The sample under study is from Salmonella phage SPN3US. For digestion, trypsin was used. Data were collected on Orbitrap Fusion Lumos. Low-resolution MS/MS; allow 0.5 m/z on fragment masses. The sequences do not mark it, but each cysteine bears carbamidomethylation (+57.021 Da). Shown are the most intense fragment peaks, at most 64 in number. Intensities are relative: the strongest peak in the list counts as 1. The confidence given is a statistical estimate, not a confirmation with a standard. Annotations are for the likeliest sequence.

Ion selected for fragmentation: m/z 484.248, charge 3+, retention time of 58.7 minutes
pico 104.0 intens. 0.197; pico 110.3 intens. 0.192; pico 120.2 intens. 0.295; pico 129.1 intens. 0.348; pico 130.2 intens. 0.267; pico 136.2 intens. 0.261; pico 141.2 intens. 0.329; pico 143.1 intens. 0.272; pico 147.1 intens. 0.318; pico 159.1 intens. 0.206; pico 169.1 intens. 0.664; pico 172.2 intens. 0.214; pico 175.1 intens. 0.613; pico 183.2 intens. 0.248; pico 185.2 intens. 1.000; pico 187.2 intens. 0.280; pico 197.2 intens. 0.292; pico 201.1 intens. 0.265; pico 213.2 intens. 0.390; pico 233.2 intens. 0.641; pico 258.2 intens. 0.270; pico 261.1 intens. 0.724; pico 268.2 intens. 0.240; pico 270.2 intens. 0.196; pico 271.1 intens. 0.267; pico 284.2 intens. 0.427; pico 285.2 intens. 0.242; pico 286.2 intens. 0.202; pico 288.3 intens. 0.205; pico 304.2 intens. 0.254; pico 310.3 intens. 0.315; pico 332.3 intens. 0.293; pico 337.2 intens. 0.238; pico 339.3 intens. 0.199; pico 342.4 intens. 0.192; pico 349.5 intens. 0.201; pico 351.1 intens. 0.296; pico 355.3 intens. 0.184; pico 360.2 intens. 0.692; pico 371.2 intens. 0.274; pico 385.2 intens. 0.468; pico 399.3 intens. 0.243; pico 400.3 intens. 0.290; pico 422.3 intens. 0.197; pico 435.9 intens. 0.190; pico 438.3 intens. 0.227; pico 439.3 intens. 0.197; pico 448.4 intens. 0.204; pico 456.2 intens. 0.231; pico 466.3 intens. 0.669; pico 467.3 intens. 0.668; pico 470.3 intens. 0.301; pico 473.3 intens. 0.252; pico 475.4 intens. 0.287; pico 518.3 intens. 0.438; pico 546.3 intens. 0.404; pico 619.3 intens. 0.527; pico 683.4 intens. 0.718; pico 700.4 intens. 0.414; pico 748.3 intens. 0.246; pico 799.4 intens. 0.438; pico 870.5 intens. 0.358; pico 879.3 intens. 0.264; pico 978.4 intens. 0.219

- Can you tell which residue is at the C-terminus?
  K, lysine.

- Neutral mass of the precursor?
  First m/z − 1.00728, then × 3: 1449.722 Da.

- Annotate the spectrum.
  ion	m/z
immonium M	104.0
y1-H2O+	129.1
immonium Y	136.2
y1+	147.1
a2+	185.2
y2-NH3+	201.1
b2+	213.2
b3+ or y6++	310.3
y3+	332.3
b4+	473.3
y5+	518.3
y6+	619.3
y7+	748.3
y8+	879.3
y9+	978.4

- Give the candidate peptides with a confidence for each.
  IVPYVMETGENAK
Reliability: confident, 99%

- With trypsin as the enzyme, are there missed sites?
  None.

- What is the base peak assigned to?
  The signal at m/z 185.2 is annotated a2+: the first 2 residues (IV), charge 1+, minus CO.

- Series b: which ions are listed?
  b2 and b4.

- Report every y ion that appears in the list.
  y1, y3, y5, y6, y7, y8 and y9.